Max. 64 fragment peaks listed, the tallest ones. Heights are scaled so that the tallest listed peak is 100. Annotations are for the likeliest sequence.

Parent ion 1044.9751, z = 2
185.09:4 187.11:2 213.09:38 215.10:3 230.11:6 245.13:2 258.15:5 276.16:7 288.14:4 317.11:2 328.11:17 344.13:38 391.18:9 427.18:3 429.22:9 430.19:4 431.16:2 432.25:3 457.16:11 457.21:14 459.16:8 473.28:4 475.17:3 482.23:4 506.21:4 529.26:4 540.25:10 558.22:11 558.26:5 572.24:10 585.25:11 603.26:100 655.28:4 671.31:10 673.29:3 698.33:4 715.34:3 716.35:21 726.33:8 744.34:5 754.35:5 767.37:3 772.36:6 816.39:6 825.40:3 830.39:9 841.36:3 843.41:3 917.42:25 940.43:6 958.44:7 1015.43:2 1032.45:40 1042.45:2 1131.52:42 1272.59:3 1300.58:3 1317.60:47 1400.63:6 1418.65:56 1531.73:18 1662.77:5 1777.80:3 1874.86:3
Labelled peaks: 603.26 [y5] | 1418.65 [y12] | 1317.60 [y11] | 1131.52 [y10] | 1032.45 [y9] | 344.13 [internal PDM] | 213.09 [internal DP] | 917.42 [y8] | 716.35 [y6] | 1531.73 [y13] | 328.11 [internal DPD] | 457.21 [internal PDML] | 585.25 [y5-H2O] | 558.22 [b5] | 457.16 [internal PDDE] | 671.31 [b6] | 391.18 [y3] | 830.39 [y7] | 459.16 [internal DPDM] | 958.44 [b8] | 276.16 [y2] | 940.43 [b8-H2O] | 772.36 [b7] | 1400.63 [y12-H2O] | 744.34 [internal PDMLTW] | 558.26 [internal PDMLT] | 258.15 [y2-H2O] | 1662.77 [y14] | 754.35 [b7-H2O] | 506.21 [y4] | 698.33 [y6-H2O] | 288.14 [internal TW] | 185.09 [internal DP-CO] | 430.19 [internal DSNL] | 1300.58 [y11-NH3] | 215.10 [b2] | 427.18 [b4] | 1874.86 [y16] | 1777.80 [y15] | 1015.43 [y9-NH3] | 187.11 [a2] | 317.11 [internal DSN] | 245.13 [internal ML]
Sequence: VDPDMLTWVDSNLPDDEK [99%]
Modifications: none; Elemental formula: C90H137N21O34S; Calculated mass: 2087.9358 Da; Mass error: -0.0 ppm; Intensity explained: 87%; Backbone bonds with an ion: 15 of 17; Order taken from the database: V1-D2, E17-K18

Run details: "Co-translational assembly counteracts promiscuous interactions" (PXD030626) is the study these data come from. Organism of origin: Saccharomyces cerevisiae. Recorded for this sample: material: affinity pull-down eluate. The digestion used trypsin. The experiment used Orbitrap Fusion Lumos as its mass spectrometer. Charge deconvolution was applied to those fragments whose charge was readable.